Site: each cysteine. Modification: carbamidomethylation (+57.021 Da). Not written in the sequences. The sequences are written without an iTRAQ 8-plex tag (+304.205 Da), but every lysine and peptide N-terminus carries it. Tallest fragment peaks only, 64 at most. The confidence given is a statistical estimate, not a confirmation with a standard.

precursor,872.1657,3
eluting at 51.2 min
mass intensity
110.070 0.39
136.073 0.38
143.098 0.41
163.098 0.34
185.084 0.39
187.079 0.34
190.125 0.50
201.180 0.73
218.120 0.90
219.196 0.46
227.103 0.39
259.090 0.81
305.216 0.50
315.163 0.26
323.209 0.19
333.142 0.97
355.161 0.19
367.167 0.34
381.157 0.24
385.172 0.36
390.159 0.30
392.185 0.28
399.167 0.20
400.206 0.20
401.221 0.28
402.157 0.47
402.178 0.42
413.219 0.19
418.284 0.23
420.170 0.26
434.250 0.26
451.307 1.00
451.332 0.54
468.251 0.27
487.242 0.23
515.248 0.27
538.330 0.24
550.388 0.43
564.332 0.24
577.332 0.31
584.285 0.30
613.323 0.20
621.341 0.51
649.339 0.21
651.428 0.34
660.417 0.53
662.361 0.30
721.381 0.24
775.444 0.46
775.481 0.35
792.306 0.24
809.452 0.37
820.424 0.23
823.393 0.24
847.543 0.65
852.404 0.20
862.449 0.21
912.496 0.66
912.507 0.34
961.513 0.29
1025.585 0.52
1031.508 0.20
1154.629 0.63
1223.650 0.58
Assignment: ELLDHLESVLANEPVTVK, probability 0.99
Mods: only the fixed ones
Intensity explained: 27%
Bonds covered: 11 of 17
Measured neutral mass: 2613.475 Da
Order taken from the database: V9-E13, P14-V15
Assigned peaks:
- 451.307: y1
- 847.543: y5
- 1154.629: b7
- 1223.650: b8-H2O
- 660.417: b3
- 1025.585: b6
- 621.341: b8^2
- 775.444: b4
- 550.388: y2
- 110.070: imm(H)
- 651.428: y3
- 912.507: b5
- 434.250: b1

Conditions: Taxonomy: Arachis hypogaea. Experimental condition: run type: fraction series; material: shell; extract: high-pH reversed-phase peptide fraction; itraq channels: mixed treatment conditions. For digestion, trypsin was used. MS instrument: TripleTOF 5600.